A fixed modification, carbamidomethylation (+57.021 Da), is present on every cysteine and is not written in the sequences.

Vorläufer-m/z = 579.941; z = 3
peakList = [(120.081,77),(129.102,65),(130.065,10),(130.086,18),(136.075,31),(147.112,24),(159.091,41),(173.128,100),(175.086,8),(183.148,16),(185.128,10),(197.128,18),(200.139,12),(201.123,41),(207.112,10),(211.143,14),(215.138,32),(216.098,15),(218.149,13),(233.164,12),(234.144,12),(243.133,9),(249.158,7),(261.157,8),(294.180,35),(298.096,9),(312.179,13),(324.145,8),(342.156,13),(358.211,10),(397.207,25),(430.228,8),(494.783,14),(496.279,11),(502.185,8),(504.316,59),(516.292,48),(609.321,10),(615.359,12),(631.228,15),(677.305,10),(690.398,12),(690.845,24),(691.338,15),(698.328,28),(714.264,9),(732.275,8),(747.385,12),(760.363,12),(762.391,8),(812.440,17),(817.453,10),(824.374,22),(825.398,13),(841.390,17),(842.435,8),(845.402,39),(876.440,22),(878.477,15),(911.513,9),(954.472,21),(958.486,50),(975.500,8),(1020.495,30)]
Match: GFHCETQSTWPIFK
Estimated confidence: 99%
Elemental formula: C80H112N20O22S
Calculated mass: 1736.7981 Da
Backbone bonds with an ion: 9 of 13
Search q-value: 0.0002
Residues the ladder does not order: G1-H3, S8-T9, P11-I12
Peaks accounted for: 147.112 = y1, 294.180 = y2, 504.316 = y4, 690.398 = y5, 878.477 = y7, 342.156 = b3, 502.185 = b4, 631.228 = b5, 732.275 = b6, 129.102 = y1-18, 130.086 = y1-17, 324.145 = b3-18, 714.264 = b6-18, 358.211 = int(PIF), 120.081 = immonium F, 159.091 = immonium W

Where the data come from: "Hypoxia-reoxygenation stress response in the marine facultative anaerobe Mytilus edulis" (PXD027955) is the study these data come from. Sample from Mytilus edulis. Conditions of this sample: material: digestive gland mitochondria; extract: phosphoprotein enrichment; treatment: normoxic control. The sample was digested using trypsin. Instrument for these spectra: Q Exactive.